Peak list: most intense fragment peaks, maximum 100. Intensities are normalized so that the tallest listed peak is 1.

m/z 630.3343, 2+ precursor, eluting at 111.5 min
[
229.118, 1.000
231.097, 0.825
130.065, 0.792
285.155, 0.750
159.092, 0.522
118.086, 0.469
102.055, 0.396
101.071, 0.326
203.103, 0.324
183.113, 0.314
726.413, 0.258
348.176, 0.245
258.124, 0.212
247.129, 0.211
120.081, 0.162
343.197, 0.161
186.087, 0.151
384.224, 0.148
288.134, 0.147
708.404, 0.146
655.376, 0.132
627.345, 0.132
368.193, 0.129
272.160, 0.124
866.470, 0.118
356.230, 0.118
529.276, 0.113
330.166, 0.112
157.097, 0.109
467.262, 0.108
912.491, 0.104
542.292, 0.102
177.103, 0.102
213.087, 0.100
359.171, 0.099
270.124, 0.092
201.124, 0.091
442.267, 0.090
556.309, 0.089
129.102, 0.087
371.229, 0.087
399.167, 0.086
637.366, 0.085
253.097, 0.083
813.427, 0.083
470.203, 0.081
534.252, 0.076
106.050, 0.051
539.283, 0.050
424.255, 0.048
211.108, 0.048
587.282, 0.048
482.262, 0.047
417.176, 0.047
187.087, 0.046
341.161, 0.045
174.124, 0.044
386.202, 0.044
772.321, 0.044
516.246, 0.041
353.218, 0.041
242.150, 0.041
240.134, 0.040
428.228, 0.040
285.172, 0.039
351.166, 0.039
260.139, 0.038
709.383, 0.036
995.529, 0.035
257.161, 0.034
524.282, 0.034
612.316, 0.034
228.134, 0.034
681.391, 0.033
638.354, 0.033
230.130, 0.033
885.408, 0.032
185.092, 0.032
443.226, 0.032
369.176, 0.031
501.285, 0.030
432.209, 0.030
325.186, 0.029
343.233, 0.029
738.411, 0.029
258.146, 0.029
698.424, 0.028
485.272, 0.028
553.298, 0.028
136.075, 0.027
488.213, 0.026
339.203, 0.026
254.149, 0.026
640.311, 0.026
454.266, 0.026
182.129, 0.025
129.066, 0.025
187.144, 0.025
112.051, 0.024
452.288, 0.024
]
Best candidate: VGQVTGLAWTEV
Confidence in the match: confident, 99%
Modifications: none
Elemental formula: C57H90N14O18
Calculated monoisotopic mass: 1258.6558 Da
Precursor mass error: -1.4 ppm
Intensity explained: 75%
Cleavages seen: 10 of 11
Specificity: one end was not made by the enzyme
Residues the ladder does not order: V1-G2
Peaks accounted for:
mz,ion
229.118,y2-H2O
231.097,int. TE
285.155,b3
159.092,immonium W
118.086,y1
102.055,immonium E
101.071,immonium Q
203.103,int. TE-CO
183.113,int. VT-H2O
726.413,b8
348.176,y3
258.124,int. AW
247.129,y2
343.197,int. TGLA
186.087,int. GQ
384.224,b4
288.134,int. WT
708.404,b8-H2O
655.376,b7
272.160,int. TGL
356.230,a4
330.166,y3-H2O
157.097,b2
467.262,b5-H2O
912.491,b9
542.292,b6
213.087,int. TE-H2O
359.171,int. AWT
270.124,int. WT-H2O
201.124,int. VT
129.102,a2
371.229,int. VTGL
399.167,int. WTE-H2O
637.366,b7-H2O
534.252,y4
587.282,y5-H2O
417.176,int. WTE
341.161,int. AWT-H2O
386.202,int. GQVT
516.246,y4-H2O
242.150,int. GLA
240.134,int. VTG-H2O
428.228,int. GLAW
260.139,int. WT-CO
709.383,b8-NH3
995.529,b10-H2O
257.161,a3
524.282,b6-H2O
228.134,int. QV
638.354,b7-NH3
230.130,int. AW-CO
258.146,int. VTG
698.424,a8
485.272,b5
488.213,int. AWTE
254.149,int. TGL-H2O

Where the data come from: Proteins were digested with trypsin. Mass spectrometer Q Exactive HF, fragmentation HCD.